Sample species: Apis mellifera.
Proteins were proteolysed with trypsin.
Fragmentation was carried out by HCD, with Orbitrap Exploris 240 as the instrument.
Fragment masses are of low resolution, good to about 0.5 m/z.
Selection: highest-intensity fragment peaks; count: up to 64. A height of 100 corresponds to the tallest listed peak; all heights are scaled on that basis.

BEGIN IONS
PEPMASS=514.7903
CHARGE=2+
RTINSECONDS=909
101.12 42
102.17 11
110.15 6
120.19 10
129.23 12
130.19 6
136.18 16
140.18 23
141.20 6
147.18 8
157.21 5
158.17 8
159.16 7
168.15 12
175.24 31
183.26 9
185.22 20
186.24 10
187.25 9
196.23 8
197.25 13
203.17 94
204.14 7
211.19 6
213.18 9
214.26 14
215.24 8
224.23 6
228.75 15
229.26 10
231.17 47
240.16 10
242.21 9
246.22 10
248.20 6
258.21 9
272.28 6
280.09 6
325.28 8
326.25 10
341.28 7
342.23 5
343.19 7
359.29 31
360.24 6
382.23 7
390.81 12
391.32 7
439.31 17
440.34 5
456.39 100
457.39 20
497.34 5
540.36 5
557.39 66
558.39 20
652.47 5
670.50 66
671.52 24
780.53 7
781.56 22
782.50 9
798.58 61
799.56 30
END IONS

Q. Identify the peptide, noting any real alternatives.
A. TEQLTPLAR
Assignment confidence: confident
Alternatives: none close

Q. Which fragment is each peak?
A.
456.39 → y4
203.17 → a2
670.50 → y6
557.39 → y5
798.58 → y7
231.17 → b2
359.29 → y3 or b3
175.24 → y1
799.56 → y7 M+1
671.52 → y6 M+1
781.56 → y7-NH3
558.39 → y5 M+1
457.39 → y4 M+1
439.31 → y4-NH3
228.75 → y4++
246.22 → y2
213.18 → b2-H2O
782.50 → y7-NH3 M+1
158.17 → y1-NH3
780.53 → y7-H2O
440.34 → y4-NH3 M+1
157.21 → y1-H2O
540.36 → y5-NH3

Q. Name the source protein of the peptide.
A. 3-ketoacyl-CoA thiolase, mitochondrial (408291, A0A7M7R2I6), residues 272 to 280.

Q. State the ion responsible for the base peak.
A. m/z 456.39 = y4; the last 4 residues (PLAR), charge 1+.